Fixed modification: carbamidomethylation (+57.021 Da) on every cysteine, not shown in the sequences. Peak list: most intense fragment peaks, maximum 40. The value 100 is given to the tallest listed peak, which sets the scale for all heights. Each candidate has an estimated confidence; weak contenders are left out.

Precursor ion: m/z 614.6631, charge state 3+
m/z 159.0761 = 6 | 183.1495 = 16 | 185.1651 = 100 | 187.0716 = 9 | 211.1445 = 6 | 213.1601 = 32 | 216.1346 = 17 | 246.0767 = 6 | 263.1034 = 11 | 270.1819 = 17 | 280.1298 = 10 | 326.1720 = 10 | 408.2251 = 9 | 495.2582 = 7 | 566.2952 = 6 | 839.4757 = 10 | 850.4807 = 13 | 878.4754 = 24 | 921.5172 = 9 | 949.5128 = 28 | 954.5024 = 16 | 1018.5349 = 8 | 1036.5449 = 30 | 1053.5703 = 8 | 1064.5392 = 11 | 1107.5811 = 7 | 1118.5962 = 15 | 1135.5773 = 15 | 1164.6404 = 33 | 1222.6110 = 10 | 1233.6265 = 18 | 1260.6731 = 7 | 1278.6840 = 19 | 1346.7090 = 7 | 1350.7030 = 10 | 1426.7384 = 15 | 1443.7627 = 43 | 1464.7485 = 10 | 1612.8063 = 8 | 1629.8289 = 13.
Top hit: VIGEPIDERGPIASKNF
Reliability: 99%
Not ruled out: none
PTMs: none
Precursor error: -0.5 ppm
Peak identities: [(185.1651, "a2"), (1443.7627, "y13"), (213.1601, "b2"), (1233.6265, "y11"), (270.1819, "b3"), (216.1346, "int. SK"), (183.1495, "int. PI-CO"), (1118.5962, "y10"), (1426.7384, "y13-NH3"), (1629.8289, "y15"), (263.1034, "y2-NH3"), (280.1298, "y2"), (326.1720, "int. PID"), (187.0716, "int. GE"), (408.2251, "y3"), (1612.8063, "y15-NH3"), (495.2582, "y4"), (1346.7090, "y12"), (566.2952, "y5"), (159.0761, "int. AS"), (211.1445, "int. PI")]

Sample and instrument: The sample was taken from Caenorhabditis elegans. The sample: strain: syp-4::ha(ie29); gfp::cosa-1(meIs8); genotype: HA-tagged SYP-4, GFP-tagged COSA-1; material: meiotic nuclei from germline; time: young adult (48 hours after L1); medium: peptone-enriched nematode growth medium with E. coli OP50; treatment: bait: anti-HA antibody (SYP-4::HA); extract: anti-HA immunoprecipitation, in-gel digestion. Cleaved with chymotrypsin.